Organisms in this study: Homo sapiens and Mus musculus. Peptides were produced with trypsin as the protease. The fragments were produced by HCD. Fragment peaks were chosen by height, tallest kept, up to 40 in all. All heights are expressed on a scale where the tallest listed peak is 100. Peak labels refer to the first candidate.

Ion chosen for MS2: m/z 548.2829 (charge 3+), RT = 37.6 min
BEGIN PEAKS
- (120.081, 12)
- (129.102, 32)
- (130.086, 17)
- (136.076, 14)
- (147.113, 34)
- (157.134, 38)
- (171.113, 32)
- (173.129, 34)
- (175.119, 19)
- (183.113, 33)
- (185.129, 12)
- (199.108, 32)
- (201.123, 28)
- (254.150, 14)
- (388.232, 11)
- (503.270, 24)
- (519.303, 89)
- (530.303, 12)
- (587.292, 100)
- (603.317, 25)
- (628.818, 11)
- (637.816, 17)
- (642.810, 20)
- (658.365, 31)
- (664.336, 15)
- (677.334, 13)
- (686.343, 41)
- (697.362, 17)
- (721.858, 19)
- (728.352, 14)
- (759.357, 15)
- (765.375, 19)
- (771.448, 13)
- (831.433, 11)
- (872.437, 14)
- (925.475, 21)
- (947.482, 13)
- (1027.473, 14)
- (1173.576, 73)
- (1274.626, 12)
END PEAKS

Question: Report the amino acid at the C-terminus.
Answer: K, lysine.

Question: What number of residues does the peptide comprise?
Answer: Peptide length = 14 residues.

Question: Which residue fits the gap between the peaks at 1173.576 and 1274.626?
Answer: Difference 101.050, in line with threonine (T) (residue mass 101.048).

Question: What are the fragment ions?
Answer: 147.11: y1 +K, 947.48: y7, 1173.58: y9 +PE, 587.29: y9²⁺, 1274.63: y10 +T, 637.82: y10²⁺, 686.34: y11²⁺ +P, 721.86: y12²⁺ +A, 765.38: y13²⁺ +S, 201.12: b2 +IS, 129.10: y1-H2O, 130.09: y1-NH3, 677.33: y11-H2O²⁺, 183.11: b2-H2O, 254.15: b3-H2O, 173.13: a2, 171.11: int PT-CO, 199.11: int PT

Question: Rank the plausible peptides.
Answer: ISAPTPEEKEDWIK [confident]

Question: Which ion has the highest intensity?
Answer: It is y9²⁺ at m/z 587.292: the last 9 residues (PEEKEDWIK), charge 2+.

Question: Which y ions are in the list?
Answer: y1, y7, y9, y10, y11, y12 and y13.